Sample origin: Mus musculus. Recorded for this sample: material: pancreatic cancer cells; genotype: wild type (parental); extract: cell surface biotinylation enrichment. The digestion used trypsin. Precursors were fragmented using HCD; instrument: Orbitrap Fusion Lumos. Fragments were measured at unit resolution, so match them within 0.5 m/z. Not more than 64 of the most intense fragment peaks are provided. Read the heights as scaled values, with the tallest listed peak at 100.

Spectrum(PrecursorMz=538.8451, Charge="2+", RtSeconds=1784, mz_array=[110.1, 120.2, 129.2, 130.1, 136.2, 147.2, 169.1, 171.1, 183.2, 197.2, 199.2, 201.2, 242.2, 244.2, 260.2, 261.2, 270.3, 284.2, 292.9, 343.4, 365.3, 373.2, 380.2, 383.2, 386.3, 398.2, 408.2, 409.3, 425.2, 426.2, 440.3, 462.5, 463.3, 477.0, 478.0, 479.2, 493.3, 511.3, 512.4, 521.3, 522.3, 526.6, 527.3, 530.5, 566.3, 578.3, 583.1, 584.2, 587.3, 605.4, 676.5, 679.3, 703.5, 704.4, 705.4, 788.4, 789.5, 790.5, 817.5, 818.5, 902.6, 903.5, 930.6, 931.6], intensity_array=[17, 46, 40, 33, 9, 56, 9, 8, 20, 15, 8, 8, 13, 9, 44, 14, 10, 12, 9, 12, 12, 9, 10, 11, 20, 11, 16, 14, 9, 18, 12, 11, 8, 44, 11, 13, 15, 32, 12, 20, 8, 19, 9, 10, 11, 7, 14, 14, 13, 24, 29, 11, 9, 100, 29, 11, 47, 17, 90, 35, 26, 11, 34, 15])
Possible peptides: {"RLTFSVILK": "very high, 98%"}
Modifications: none
Calculated monoisotopic mass: 1075.6754 Da
Cleavages seen: 5 of 8
Protein: Integrin alpha-2 (Itga2, Q62469)
Position in protein: 819-827
Neutral mass: 1075.676 Da
Order taken from the database: R1-L2, T3-S5
Matched peaks: imm(F) 120.2, a1 129.2, y1 147.2, a2 or y2-H2O 242.2, y2 260.2, b2 270.3, y3 373.2, b5-H2O 587.3, b5 605.4, a6 676.5, b6 704.4, b6 M+1 705.4, b7 817.5, b7 M+1 818.5, y8-H2O or a8 902.6, b8 930.6, b8 M+1 931.6